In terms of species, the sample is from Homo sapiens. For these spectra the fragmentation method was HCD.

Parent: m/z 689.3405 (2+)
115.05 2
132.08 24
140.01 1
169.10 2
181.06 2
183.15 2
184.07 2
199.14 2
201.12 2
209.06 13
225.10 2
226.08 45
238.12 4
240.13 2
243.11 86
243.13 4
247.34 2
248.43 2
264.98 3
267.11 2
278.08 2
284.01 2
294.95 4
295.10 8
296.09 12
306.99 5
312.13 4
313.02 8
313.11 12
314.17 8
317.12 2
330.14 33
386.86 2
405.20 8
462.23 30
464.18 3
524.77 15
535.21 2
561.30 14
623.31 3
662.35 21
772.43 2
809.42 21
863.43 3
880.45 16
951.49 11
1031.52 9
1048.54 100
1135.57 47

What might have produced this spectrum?
1. NQSPAAFTVGSNGK 0.99

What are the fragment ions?
1048.54 is y11 | 243.11 is b2 | 1135.57 is y12 | 226.08 is b2-NH3 | 330.14 is b3 | 462.23 is y5 | 662.35 is y7 | 809.42 is y8 | 880.45 is y9 | 524.77 is y11^2+ | 561.30 is y6 | 313.11 is b3-NH3 | 951.49 is y10 | 1031.52 is y11-NH3 | 405.20 is y4 | 312.13 is b3-H2O | 863.43 is y9-NH3 | 623.31 is y13-H2O^2+ | 240.13 is int PAA | 169.10 is int PA | 201.12 is int TV | 225.10 is b2-H2O

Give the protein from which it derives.
Nuclear pore complex protein Nup153 (NUP153, P49790), residues 1439 to 1452.

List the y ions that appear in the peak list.
y4, y5, y6, y7, y8, y9, y10, y11 and y12.

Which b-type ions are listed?
b2 and b3.

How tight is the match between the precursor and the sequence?
Calculation gives m/z 689.3415, hence an error of -1.4 ppm.